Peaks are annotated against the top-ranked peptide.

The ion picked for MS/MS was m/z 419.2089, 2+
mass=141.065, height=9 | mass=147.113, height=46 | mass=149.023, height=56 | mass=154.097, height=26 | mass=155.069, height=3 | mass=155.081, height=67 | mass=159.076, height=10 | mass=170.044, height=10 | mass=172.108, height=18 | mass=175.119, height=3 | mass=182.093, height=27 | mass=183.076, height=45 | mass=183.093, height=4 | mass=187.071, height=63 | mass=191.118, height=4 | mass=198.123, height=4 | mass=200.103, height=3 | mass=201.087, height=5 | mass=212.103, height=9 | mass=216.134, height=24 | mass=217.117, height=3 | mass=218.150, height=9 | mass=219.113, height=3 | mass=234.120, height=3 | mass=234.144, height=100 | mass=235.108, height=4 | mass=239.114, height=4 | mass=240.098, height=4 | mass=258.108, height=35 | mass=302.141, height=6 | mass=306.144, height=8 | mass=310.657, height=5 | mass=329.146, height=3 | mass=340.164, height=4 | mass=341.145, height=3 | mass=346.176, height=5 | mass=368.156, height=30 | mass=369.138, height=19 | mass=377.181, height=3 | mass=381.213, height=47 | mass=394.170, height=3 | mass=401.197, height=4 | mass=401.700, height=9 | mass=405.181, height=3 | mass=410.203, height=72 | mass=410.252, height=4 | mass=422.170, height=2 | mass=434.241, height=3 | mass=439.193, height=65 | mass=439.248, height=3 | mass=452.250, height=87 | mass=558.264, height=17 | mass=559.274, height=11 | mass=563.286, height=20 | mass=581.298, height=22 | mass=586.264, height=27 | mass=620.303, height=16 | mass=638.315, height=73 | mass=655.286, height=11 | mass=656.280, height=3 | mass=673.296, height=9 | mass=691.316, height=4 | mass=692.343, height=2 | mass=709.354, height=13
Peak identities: 147.113 is y1, 234.144 is y2, 381.213 is y3, 452.250 is y4, 581.298 is y5, 638.315 is y6, 709.354 is y7, 200.103 is b2, 216.134 is y2-18, 217.117 is y2-17, 434.241 is y4-18, 563.286 is y5-18, 620.303 is y6-18, 310.657 is y6-18(2+), 346.176 is y7-18(2+), 182.093 is b2-18, 183.076 is b2-17, 239.114 is b3-18, 240.098 is b3-17, 368.156 is b4-18, 369.138 is b4-17, 439.193 is b5-18, 586.264 is b6-18, 673.296 is b7-18, 172.108 is a2, 410.203 is precursor-18(2+), 159.076 is int(GE-28), 187.071 is int(GE), 191.118 is int(AF-28), 201.087 is int(EA), 219.113 is int(AF), 235.108 is int(FS), 258.108 is int(AGE), 306.144 is int(AFS), 329.146 is int(AGEA)
Potential peptides:
1. QAGEAFSK: 99%
Explained intensity: 76%; Cleavages seen: 7 of 7; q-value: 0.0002; Precursor neutral mass: 836.403 Da; Order not shown by the fragments: none

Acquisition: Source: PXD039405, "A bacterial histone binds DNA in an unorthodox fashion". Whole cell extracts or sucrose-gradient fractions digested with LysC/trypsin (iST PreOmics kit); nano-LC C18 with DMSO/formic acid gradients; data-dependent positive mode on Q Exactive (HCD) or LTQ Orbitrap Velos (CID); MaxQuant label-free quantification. Sample details: organism: Bdellovibrio bacteriovorus; material: cells; extract: whole cell extract; method: Q Exactive, HCD, 120 min gradient. Proteins were subjected to digestion with trypsin. For these spectra the fragmentation method was HCD.